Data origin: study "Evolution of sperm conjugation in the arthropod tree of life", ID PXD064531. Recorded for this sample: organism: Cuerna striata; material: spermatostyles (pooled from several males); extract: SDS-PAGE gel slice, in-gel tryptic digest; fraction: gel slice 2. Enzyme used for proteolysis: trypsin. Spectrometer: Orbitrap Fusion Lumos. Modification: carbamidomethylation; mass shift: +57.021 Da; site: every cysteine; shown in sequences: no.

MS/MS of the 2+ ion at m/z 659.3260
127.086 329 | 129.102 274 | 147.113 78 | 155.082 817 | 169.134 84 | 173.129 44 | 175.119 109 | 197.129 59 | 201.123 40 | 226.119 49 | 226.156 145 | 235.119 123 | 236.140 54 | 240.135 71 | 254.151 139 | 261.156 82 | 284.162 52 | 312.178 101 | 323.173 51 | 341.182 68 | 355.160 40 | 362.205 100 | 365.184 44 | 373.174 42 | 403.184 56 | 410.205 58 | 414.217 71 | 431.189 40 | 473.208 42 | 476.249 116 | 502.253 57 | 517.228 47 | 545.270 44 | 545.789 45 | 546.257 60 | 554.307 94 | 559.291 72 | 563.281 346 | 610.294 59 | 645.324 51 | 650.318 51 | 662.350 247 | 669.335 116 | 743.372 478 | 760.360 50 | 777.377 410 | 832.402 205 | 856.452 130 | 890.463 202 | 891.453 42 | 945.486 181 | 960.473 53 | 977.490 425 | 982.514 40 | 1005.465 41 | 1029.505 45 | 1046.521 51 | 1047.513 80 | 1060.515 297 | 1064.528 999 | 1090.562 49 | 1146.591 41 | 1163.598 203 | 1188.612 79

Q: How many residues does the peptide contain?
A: Peptide length = 10 residues.

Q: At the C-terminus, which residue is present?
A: Arginine, R.

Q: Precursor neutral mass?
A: Taking the proton mass 1.00728 off the m/z and then multiplying by 2 gives 1316.637 Da.

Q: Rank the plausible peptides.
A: EKDLYDLEHR
ID confidence: 0.99
Could also be: none close

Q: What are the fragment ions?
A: 1060.515 -> y8; 832.402 -> y6; 945.486 -> y7; 669.335 -> y5; 175.119 -> y1; 312.178 -> y2; 554.307 -> y4; 1188.612 -> y9; 240.135 -> b2-H2O; 650.318 -> parent-H2O++; 373.174 -> b3; 355.160 -> b3-H2O
Another precursor seems to contribute: GPVSSIDVSNTNK, 2+, precursor 659.34. Ions: 147.113 -> y1; 155.082 -> b2; 254.151 -> b3; 261.156 -> y2; 341.182 -> b4; 362.205 -> y3; 476.249 -> y4; 563.281 -> y5; 662.350 -> y6; 777.377 -> y7; 890.463 -> y8; 977.490 -> y9; 1064.528 -> y10; 1163.598 -> y11